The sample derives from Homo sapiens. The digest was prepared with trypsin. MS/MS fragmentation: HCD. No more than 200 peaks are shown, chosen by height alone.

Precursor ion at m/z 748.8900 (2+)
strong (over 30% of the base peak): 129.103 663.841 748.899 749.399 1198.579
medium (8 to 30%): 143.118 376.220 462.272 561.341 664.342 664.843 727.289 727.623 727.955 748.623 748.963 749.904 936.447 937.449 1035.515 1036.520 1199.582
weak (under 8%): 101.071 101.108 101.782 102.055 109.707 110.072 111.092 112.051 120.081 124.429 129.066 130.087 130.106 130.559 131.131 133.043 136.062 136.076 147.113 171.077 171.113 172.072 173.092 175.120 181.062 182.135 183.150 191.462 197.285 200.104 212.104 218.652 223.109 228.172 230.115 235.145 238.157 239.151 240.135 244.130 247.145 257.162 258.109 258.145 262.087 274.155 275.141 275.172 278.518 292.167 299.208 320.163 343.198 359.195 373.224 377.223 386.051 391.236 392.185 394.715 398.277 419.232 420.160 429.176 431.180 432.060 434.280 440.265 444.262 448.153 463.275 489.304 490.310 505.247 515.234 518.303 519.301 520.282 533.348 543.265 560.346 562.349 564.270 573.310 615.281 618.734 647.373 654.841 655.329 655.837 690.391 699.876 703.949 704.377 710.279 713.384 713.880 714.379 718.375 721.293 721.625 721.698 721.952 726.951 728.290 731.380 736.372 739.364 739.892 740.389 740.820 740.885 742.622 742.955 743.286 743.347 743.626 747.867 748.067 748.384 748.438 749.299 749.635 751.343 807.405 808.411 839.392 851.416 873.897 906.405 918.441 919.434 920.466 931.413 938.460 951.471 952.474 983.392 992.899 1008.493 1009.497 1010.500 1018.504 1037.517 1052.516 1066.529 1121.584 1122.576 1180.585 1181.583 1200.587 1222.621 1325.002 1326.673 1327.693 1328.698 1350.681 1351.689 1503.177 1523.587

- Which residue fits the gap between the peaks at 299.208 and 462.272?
  The two peaks differ by 163.064; this matches tyrosine (Y), residue mass 163.063.

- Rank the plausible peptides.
  AVKYVEC[Carbamidomethyl]SALTQK
Probability: 99%
Other contenders: none

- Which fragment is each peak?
  147.113	y1
275.172	y2
376.220	y3
489.304	y4
560.346	y5
647.373	y6
807.405	y7
936.447	y8
1035.515	y9
1198.579	y10
1326.673	y11
663.841	y11++
171.113	b2
299.208	b3
462.272	b4
561.341	b5
1008.493	b9
1222.621	b11
1350.681	b12
129.103	y1-H2O
130.087	y1-NH3
257.162	y2-H2O
258.145	y2-NH3
359.195	y3-NH3
918.441	y8-H2O
654.841	y11-H2O++
655.329	y11-NH3++
704.377	y12-H2O++
444.262	b4-H2O
919.434	b8-H2O
143.118	a2
434.280	a4
533.348	a5
739.892	precursor-H2O++
212.104	internal-TQ-H2O
228.172	internal-VK
230.115	internal-TQ
292.167	internal-KY
343.198	internal-LTQ
391.236	internal-VKY
392.185	internal-YVE
448.153	internal-EC[Carbamidomethyl]SA
101.071	imm. Q
101.108	imm. K
102.055	imm. E
133.043	imm. C(cam)
136.076	imm. Y
130.106	y1-H2O iso1
377.223	y3 iso1
463.275	b4 iso1
490.310	y4 iso1
562.349	b5 iso1
664.342	y11++ iso1
664.843	y11++ iso2
740.389	precursor-H2O++ iso1
740.885	precursor-H2O++ iso2
808.411	y7 iso1
937.449	y8 iso1
938.460	y8 iso2
1009.497	b9 iso1
1010.500	b9 iso2
1036.520	y9 iso1
1037.517	y9 iso2
1199.582	y10 iso1
1200.587	y10 iso2
1351.689	b12 iso1

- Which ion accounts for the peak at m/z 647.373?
  The peak at m/z 647.373 is y6: the last 6 residues (SALTQK), charge 1+.

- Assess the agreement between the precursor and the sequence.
  theoretical_mz=748.8925; error=-3.4 ppm.